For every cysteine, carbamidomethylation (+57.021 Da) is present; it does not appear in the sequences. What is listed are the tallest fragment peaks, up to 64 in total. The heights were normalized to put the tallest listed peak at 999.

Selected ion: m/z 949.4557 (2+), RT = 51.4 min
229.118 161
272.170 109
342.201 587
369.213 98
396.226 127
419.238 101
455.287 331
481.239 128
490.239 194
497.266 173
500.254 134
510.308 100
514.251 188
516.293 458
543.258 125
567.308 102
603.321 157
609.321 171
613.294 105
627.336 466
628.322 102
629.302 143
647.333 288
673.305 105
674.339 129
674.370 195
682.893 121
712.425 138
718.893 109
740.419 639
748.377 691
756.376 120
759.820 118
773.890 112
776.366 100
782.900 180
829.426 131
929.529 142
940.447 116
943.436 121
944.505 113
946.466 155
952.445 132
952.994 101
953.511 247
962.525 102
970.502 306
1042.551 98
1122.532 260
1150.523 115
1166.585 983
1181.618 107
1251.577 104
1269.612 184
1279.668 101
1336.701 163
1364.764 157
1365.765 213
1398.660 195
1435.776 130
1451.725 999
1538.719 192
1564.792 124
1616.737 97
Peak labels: y2+ at 272.170, b4+ at 369.213, y3+ at 419.238, b5+ at 500.254, y4+ at 516.293, b6+ at 629.302, y5+ at 647.333, y6+ at 748.377, b7+ at 776.366, p-H2O++ at 940.447, y8-H2O+ at 944.505, y8+ at 962.525, y9+ at 1122.532, b10+ at 1150.523, b11+ at 1251.577, y10+ at 1269.612, y11+ at 1398.660, y13+ at 1616.737
Sequence: APLSMEFCTITMPFPR
ID confidence: firm
Theoretical neutral mass: 1896.8936 Da
Share of listed intensity explained: 26%
Bonds covered: 11 of 15

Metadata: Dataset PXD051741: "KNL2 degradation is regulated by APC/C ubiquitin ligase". Organism: Arabidopsis thaliana. Sample details: extract: IgG bead affinity purification, in-gel tryptic digest. Protein cleavage by trypsin. MS instrument: maXis.